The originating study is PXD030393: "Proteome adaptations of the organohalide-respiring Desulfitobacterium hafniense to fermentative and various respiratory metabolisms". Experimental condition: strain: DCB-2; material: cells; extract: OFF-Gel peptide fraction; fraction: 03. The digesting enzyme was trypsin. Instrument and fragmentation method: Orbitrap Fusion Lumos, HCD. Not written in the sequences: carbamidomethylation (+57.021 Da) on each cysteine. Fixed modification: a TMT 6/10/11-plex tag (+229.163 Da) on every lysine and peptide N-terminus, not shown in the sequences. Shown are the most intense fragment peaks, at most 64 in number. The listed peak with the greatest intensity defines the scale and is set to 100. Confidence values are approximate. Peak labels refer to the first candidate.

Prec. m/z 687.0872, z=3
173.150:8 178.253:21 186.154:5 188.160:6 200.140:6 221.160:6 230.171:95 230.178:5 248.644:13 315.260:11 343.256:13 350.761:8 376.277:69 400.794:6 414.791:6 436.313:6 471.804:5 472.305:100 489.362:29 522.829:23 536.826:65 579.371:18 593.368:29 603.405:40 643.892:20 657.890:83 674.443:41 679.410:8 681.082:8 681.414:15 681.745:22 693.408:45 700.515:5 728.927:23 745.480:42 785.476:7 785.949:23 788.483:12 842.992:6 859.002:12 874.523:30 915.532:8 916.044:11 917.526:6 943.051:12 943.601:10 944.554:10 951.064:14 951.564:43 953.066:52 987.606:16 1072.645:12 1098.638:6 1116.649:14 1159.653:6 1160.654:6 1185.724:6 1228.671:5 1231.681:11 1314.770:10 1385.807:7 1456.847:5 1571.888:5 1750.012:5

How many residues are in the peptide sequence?
12 amino acid residues.

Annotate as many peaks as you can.
376.277 is y1; 489.362 is y2; 603.405 is y3; 674.443 is y4; 745.480 is y5; 874.523 is y6; 987.606 is y7; 1116.649 is y8; 1231.681 is y9; 859.002 is y11^2; 343.256 is b1; 700.515 is b2; 350.761 is b2^2; 414.791 is b3^2; 943.601 is b4; 472.305 is b4^2; 1072.645 is b5; 536.826 is b5^2; 1185.724 is b6; 593.368 is b6^2; 1314.770 is b7; 657.890 is b7^2; 1385.807 is b8; 693.408 is b8^2; 1456.847 is b9; 728.927 is b9^2; 785.949 is b10^2; 1098.638 is y8-H2O; 315.260 is a1; 681.082 is precursor-H2O^3; 681.414 is precursor-NH3^3; 230.171 is whole tag; 681.745 is precursor-NH3^3+i

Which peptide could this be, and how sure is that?
IKQDELEAANIK
Match confidence: confident, 99%

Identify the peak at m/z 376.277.
You are looking at y1 at m/z 376.277, which corresponds to the last residue (K), charge 1+.

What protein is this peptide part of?
Circadian input-output histidine kinase CikA (Dhaf_1284, B8G222), residues 304 to 315.

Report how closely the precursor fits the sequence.
The calculated m/z comes out at 687.0837, for an error of +5.1 ppm.

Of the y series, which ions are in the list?
y1, y2, y3, y4, y5, y6, y7, y8, y9 and y11.